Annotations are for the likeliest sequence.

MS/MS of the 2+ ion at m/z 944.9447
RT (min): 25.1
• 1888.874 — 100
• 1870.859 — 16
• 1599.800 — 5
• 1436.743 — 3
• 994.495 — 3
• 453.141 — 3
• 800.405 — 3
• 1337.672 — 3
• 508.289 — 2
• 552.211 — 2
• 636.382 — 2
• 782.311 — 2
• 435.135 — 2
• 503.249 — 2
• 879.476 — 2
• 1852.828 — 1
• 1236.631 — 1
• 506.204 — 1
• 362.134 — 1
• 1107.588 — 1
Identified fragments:
| m/z | ion |
|---|---|
| 508.29 | y(4) |
| 636.38 | y(5) +K |
| 879.48 | y(7) +QD |
| 994.50 | y(8) +D |
| 1107.59 | y(9) +I |
| 1236.63 | y(10) +E |
| 1337.67 | y(11) +T |
| 1436.74 | y(12) +V |
| 1599.80 | y(13) +Y |
| 800.41 | y(13)++ |
| 453.14 | b(3) +EC[Carbamidomethyl]Y |
| 552.21 | b(4) +V |
| 782.31 | b(6) +TE |
| 435.14 | b(3)-H2O |
| 1888.87 | precursor |
Possible peptides:
1. EC[Carbamidomethyl]YVTEIDQDKYAVR | firm, 99%
Modified residues: carbamidomethylation on C2
Molecular formula: C81H125N21O29S
Calculated mass: 1887.8673 Da
Error: +4.0 ppm
Explained intensity: 86%
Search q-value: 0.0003
From protein: Filamin-A (Flna, Q8BTM8)
Protein positions: 2377-2391
Specificity: one end was not made by the enzyme

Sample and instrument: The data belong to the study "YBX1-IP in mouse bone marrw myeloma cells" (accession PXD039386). The sample material stems from Mus musculus. Sample conditions: material: bone marrow myeloma cells; treatment: immunoprecipitation with anti-YBX1 antibody; extract: YBX1 immunoprecipitate, in-gel trypsin digest. The protein sample was treated with trypsin for digestion. Which instrument and fragmentation? Q Exactive HF and CID.